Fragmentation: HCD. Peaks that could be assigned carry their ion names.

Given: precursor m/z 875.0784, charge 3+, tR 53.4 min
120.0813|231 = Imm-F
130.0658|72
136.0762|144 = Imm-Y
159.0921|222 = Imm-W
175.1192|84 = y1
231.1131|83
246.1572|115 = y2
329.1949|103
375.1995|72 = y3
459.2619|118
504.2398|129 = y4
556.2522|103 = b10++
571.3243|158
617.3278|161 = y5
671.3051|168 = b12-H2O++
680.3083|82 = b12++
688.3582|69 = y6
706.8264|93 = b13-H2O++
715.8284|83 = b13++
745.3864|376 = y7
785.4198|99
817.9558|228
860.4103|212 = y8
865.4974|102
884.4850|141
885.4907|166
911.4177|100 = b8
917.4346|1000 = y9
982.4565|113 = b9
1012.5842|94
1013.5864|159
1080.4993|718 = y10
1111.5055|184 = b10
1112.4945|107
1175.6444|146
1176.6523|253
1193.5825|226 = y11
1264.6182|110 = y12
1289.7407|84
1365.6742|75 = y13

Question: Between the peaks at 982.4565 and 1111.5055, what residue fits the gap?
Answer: It works out to 129.0490, which fits glutamate (E) (residue mass 129.0426).

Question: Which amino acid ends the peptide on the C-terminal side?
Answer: Residue: arginine (R).

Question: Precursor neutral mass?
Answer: The value is 2622.213 Da, the product of (m/z − 1.00728) and 3.

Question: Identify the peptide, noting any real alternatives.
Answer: WIHSSGGWAEFTALYGDGALEEAR
Match probability: 99%

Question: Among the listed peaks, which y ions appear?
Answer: y1, y2, y3, y4, y5, y6, y7, y8, y9, y10, y11, y12 and y13.

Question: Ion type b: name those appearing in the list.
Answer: b8, b9, b10, b12 and b13.

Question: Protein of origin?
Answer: Bcl-2-like protein 2 (BCL2L2, Q92843), residues 137 to 160.